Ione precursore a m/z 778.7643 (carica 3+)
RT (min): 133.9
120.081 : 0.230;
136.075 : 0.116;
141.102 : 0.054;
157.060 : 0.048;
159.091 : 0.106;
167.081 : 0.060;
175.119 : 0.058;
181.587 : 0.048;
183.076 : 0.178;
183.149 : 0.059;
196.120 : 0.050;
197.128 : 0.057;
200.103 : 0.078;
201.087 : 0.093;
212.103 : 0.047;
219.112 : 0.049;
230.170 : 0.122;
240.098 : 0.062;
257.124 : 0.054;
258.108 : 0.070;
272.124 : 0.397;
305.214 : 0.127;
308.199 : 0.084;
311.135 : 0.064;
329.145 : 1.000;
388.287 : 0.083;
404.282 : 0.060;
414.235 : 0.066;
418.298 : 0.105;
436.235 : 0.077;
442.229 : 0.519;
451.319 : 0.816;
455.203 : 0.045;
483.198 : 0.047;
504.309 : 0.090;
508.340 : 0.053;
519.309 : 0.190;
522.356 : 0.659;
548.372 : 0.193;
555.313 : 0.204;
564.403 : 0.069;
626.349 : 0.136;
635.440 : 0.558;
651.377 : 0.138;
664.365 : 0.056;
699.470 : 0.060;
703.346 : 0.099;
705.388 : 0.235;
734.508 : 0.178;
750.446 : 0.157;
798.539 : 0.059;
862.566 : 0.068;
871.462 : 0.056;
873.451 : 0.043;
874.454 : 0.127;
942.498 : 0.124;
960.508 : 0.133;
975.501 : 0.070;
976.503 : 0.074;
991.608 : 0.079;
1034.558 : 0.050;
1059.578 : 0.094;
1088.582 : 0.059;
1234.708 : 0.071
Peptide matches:
  [Acetyl]-SAAGILAFAQQGWEQVLAK[TMTpro] (99%)
Molecular formula: C101[13C]7H169N25[15N]2O30
Calculated monoisotopic mass: 2333.2704 Da
Precursor mass error: +0.3 ppm
Organism: Mus musculus
Observed mass: 2333.271 Da
Residues the ladder does not order: S1-A2, F8-Q11, G12-W13
Assignments:
  451.319 y1
  522.356 y2
  635.440 y3
  734.508 y4
  862.566 y5
  991.608 y6
  1234.708 y8
  201.087 b2
  272.124 b3
  329.145 b4
  442.229 b5
  555.313 b6
  626.349 b7
  183.076 b2-H2O
  311.135 b4-H2O
  414.235 a5
  200.103 internal AQ
  219.112 internal AF
  240.098 internal EQ-H2O
  257.124 internal QQ
  258.108 internal EQ
  120.081 immonium F
  159.091 immonium W
  305.214 tag ion

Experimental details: Sampled organism(s): Mus musculus. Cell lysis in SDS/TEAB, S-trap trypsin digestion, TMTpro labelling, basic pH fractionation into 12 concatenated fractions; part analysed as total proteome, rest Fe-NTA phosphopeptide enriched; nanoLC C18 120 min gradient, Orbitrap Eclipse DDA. Conditions of this sample: material: chondrocytes; extract: total protein (unenriched); fraction: 04. Enzyme: trypsin.